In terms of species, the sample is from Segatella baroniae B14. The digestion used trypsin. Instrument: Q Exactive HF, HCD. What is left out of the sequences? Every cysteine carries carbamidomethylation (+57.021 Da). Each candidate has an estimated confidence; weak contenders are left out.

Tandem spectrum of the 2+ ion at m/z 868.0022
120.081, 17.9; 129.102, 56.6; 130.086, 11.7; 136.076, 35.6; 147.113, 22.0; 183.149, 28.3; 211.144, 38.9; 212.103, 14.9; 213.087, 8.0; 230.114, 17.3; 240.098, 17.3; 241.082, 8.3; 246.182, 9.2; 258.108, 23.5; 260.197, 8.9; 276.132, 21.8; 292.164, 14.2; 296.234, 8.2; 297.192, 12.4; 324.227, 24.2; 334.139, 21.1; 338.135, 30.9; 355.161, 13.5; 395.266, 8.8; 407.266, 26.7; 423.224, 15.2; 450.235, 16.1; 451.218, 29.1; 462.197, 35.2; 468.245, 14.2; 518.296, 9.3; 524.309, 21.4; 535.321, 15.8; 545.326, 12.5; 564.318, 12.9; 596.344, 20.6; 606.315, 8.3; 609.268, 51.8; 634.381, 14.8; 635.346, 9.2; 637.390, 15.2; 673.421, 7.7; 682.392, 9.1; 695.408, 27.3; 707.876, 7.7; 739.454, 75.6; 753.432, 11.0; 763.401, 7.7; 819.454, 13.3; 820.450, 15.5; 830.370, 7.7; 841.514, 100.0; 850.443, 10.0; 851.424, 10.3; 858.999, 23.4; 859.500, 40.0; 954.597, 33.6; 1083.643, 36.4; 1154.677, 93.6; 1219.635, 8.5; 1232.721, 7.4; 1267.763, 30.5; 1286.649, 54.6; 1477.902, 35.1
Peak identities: 147.113: y1, 246.182: y2, 545.326: y5, 673.421: y6, 841.514: y8, 954.597: y9, 1083.643: y10, 1154.677: y11, 1267.763: y12, 634.381: y12++, 1477.902: y14, 739.454: y14++, 258.108: b2, 355.161: b3, 468.245: b4, 129.102: y1-H2O, 130.086: y1-NH3, 240.098: b2-H2O, 241.082: b2-NH3, 338.135: b3-NH3, 450.235: b4-H2O, 451.218: b4-NH3, 635.346: b6-NH3, 763.401: b7-H2O, 230.114: a2, 858.999: parent-H2O++, 183.149: internal PL-CO, 211.144: internal PL, 297.192: internal PAK, 324.227: internal PLI, 395.266: internal PLIA, 524.309: internal PLIAE, 596.344: internal PAKGEI, 637.390: internal PLIAEL, 859.500: parent-H2O++ M+1
Best hit: QEPLIAELPAKGEIVK
Posterior probability: 99%
Other possibilities: n/a
Calculated monoisotopic mass: 1733.9927 Da
Bond coverage: 11 of 15
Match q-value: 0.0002
Protein's organism: Segatella baroniae